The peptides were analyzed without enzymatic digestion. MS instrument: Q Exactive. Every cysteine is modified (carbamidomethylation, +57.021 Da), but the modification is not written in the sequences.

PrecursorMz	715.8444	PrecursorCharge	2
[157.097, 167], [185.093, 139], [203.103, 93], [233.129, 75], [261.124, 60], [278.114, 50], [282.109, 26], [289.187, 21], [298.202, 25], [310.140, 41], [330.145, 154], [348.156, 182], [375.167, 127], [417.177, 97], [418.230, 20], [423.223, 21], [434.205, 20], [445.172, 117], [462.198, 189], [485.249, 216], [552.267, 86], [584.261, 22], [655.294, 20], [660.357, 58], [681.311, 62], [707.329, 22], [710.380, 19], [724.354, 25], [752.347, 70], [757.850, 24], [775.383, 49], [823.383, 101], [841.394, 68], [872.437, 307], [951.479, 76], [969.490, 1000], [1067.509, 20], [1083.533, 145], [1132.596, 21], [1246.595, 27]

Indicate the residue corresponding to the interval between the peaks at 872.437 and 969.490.
It works out to 97.053, which fits proline (P) (residue mass 97.053).

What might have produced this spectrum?
SPYNPPDLEEAAK, 0.99

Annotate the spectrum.
969.49 -> y9; 872.44 -> y8; 485.25 -> y9++; 462.20 -> b4; 348.16 -> b3; 157.10 -> a2; 330.15 -> b3-H2O; 1083.53 -> y10; 185.09 -> b2; 375.17 -> int PYN; 445.17 -> b4-NH3; 552.27 -> int PPDLE; 951.48 -> y9-H2O; 233.13 -> int PY-CO; 681.31 -> int PPDLEE; 261.12 -> int PY; 660.36 -> y6; 278.11 -> int YN; 775.38 -> y7; 310.14 -> int PPD; 1246.60 -> y11; 707.33 -> precursor-NH3++; 423.22 -> int PPDL; 289.19 -> y3; 434.21 -> a4; 418.23 -> y4; 655.29 -> int PDLEEA

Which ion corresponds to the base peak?
m/z 969.490 is y9: the last 9 residues (PPDLEEAAK), charge 1+.

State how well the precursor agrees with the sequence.
The m/z should be 715.8435 in theory, so the error is +1.2 ppm.

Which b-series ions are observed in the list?
b2, b3 and b4.